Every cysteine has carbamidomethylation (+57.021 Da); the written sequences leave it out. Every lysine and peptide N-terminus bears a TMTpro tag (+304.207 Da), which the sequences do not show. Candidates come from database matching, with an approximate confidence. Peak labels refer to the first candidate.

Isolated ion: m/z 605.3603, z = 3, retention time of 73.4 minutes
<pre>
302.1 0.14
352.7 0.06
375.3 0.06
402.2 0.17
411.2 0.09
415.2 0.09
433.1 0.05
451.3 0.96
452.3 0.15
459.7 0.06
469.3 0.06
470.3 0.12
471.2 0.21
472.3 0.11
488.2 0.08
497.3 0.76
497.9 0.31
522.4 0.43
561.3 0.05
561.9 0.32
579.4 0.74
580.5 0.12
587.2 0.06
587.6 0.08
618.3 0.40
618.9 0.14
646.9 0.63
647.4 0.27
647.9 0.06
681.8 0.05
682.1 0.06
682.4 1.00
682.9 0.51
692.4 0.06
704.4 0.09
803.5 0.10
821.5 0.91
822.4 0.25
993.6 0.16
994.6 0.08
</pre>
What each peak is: 451.3 y1, 522.4 y2, 579.4 y3, 692.4 y4, 375.3 y5^2, 993.6 y7, 497.3 y7^2, 821.5 b6, 411.2 b6^2, 459.7 b7^2, 561.9 b9^2, 618.3 b10^2, 646.9 b11^2, 682.4 b12^2, 704.4 b5-H2O, 803.5 b6-H2O, 402.2 b6-H2O^2, 452.3 y1 isotope, 580.5 y3 isotope, 822.4 b6 isotope, 994.6 y7 isotope
Possible peptides:
#1 TGTASVPFGLGAK [secure]
Calculated mass: 1813.0595 Da
Error: -0.2 ppm
Intensity explained: 75%
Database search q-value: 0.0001
Protein match: Long-chain-fatty-acid--CoA ligase (KY5_2677c, A0A291Q882)
Location: 339-351
Neutral mass: 1813.059 Da
Residues the ladder does not order: T1-V6

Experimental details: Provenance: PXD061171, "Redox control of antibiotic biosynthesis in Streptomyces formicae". The biological material was derived from Streptomyces formicae. Proteins were cut into peptides with trypsin. The instrument was Orbitrap Eclipse, and the fragmentation method was CID. Fragments were measured at unit resolution, so match them within 0.5 m/z.